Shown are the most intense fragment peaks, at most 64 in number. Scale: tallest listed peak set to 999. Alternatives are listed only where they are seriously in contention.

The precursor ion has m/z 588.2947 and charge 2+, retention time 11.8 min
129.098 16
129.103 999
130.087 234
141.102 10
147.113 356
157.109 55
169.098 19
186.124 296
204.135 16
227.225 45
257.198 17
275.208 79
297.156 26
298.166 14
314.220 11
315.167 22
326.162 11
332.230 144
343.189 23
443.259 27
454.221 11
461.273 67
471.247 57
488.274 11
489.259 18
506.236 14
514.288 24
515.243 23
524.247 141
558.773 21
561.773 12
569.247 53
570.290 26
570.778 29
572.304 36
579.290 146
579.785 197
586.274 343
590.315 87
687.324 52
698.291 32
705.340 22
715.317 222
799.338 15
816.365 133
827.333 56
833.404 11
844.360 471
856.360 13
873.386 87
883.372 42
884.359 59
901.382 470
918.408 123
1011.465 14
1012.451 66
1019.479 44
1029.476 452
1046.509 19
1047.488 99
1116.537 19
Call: RWQDEEGKK
Chance of being right: 0.99
Mods: none
Chemical formula: C50H78N16O17
Calculated monoisotopic mass: 1174.5731 Da
Precursor error: +1.5 ppm
Share of listed intensity explained: 88%
Source protein: Large ribosomal subunit protein uL3 (rpl3, Q6Q418)
Protein's organism: Danio rerio
Neutral mass: 1174.575 Da
Ions assigned:
- y1, 147.11
- y2, 275.21
- y3, 332.23
- y4, 461.27
- y5, 590.32
- y6, 705.34
- y7, 833.40
- y8, 1019.48
- b2, 343.19
- b3, 471.25
- b4, 586.27
- b5, 715.32
- b6, 844.36
- b7, 901.38
- b8, 1029.48
- b8++, 515.24
- y1-H2O, 129.10
- y1-NH3, 130.09
- y2-H2O, 257.20
- y3-H2O, 314.22
- y4-H2O, 443.26
- y5-H2O, 572.30
- b2-NH3, 326.16
- b3-NH3, 454.22
- b4-NH3, 569.25
- b5-NH3, 698.29
- b6-NH3, 827.33
- b7-H2O, 883.37
- b7-NH3, 884.36
- b8-H2O, 1011.47
- b8-NH3, 1012.45
- b8-H2O++, 506.24
- a5, 687.32
- a6, 816.37
- a7, 873.39
- precursor-H2O++, 579.29
- precursor-NH3++, 579.79
- int(GK), 186.12
- int(EGK-H2O), 297.16
- int(EGK), 315.17

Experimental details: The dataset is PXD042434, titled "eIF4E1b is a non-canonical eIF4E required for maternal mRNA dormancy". Organism of origin: Danio rerio. Enzymatic digestion was performed using trypsin. Fragmentation = HCD.